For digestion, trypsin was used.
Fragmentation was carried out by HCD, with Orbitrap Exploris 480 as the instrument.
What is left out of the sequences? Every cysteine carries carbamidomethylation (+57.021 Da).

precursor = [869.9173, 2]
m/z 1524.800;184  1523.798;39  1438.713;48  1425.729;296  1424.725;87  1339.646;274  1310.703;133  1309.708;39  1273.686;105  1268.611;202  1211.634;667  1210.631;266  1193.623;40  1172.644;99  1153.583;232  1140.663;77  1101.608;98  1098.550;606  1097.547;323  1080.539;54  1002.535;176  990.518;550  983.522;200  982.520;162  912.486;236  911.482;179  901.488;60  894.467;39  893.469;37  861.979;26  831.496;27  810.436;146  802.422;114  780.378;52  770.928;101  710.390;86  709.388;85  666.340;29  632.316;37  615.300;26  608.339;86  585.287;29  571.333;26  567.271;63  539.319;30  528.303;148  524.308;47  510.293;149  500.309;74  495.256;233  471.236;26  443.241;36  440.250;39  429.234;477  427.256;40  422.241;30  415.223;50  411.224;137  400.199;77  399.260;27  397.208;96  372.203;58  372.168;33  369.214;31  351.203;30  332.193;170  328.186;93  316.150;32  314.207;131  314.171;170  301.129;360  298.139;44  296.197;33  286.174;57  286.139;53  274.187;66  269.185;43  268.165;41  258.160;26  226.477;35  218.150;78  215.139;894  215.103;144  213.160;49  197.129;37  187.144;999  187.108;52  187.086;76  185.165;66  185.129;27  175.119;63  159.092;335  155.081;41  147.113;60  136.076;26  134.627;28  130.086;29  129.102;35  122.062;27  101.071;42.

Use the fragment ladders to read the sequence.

With m/z 869.9173 and charge 2+, the precursor has a neutral mass of 1737.820 Da.

y series, read from the C-terminus, starting from water plus a proton (19.018):
y1 175.119: +156.101 = R
y(n) 567.271: +392.152 = residues not identified by this step
y(n) 666.340: +99.069 = V
y(n) 780.378: +114.038 = N
y(n) 893.469: +113.091 = L/I
y(n) 990.518: +97.049 = P
y(n) 1153.583: +163.065 = Y
y(n) 1268.611: +115.028 = D
y(n) 1339.646: +71.035 = A
y(n) 1438.713: +99.067 = V
Spacing between the final y ion and MH+: 300.11 = a gap that may be H + Y, or N + W (this step gives no order)

b series, read from the N-terminus, starting from a proton (1.007):
b(n) 301.129: +300.122 = a gap that may be H + Y, or N + W (this step gives no order)
b(n) 400.199: +99.070 = V
b(n) 471.236: +71.037 = A

These steps get as far as <300.122>VADYPLNV<392.152>R, leaving the gaps open. L = Leu or Ile.

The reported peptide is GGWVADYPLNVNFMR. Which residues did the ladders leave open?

Gap 300.122 -> GGW (300.122)
Gap 392.152 -> NFM (392.152)
Whole peptide: calculated 1737.830 Da, measured 1737.820.

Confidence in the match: very likely, 90%
What each peak is:
175.119,y1
567.271,y4
666.340,y5
780.378,y6
893.469,y7
990.518,y8
1153.583,y9
1268.611,y10
1339.646,y11
1438.713,y12
301.129,b3
400.199,b4
471.236,b5
372.203,a4
443.241,a5
136.076,Y immonium
159.092,W immonium
894.467,y7 M+1
Probably co-isolated: TIVDVLDATTTLYNAK/2 at m/z 869.47, with y1 147.113, b2 215.139, y2 218.150, b3 314.207, y3 332.193, b4 429.234, y4 495.256, b5 528.303, y5 608.339, y6 709.388, y7 810.436, y8 911.482, y9 982.520, y10 1097.547, y11 1210.631, y12 1309.708, y13 1424.725, y14 1523.798